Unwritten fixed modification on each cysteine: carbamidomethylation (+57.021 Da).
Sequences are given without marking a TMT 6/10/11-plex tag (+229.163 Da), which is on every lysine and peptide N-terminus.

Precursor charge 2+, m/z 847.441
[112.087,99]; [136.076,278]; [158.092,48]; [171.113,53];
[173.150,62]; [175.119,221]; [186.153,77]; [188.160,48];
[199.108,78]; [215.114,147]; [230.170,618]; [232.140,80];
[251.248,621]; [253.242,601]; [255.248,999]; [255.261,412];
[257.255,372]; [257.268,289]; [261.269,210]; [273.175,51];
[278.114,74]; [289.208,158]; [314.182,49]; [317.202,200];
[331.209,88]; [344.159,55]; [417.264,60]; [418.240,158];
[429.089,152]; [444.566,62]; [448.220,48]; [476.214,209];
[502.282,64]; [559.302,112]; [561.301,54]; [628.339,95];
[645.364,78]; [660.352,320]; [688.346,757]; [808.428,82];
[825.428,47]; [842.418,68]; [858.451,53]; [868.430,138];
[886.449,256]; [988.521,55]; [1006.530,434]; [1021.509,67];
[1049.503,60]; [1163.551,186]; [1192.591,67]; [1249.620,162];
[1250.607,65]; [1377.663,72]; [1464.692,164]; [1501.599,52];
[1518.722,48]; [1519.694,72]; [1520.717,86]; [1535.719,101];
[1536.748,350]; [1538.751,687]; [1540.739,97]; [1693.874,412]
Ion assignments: y1 (175.119); y2 (232.140); y3 (331.209); y4 (418.240); y6 (645.364); y7 (808.428); y9 (1006.530); y11 (1192.591); y12 (1249.620); y13 (1377.663); b1 (317.202); b3 (502.282); b4 (559.302); b5 (688.346); b7 (886.449); b8 (1049.503); b9 (1163.551); y1-NH3 (158.092); y2-NH3 (215.114); y3-NH3 (314.182); y6-NH3 (628.339); y9-H2O (988.521); b7-H2O (868.430); a1 (289.208); a2 (417.264); a5 (660.352); a7 (858.451); a8 (1021.509); prec (1693.874); int PTYN (476.214); imm R-NH3 (112.087); imm Y (136.076); tag ion (230.170)
Assignment: SQGGEPTYNISVGR (0.99)
Explained intensity: 49% | Bonds covered: 12 of 13 | Organism: Cyprinodon variegatus | Stretches of unproven order: P6-T7

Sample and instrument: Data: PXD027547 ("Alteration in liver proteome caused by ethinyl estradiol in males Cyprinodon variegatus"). The sample was prepared from Cyprinodon variegatus. Experimental condition: run type: fraction series; material: liver; sex: male; TMT mix: 5 ethinyl estradiol 100 ng/L pools and 5 solvent control (DMSO) pools; time: 7 days exposure. Enzyme: trypsin. Analysis was carried out on LTQ Orbitrap Elite.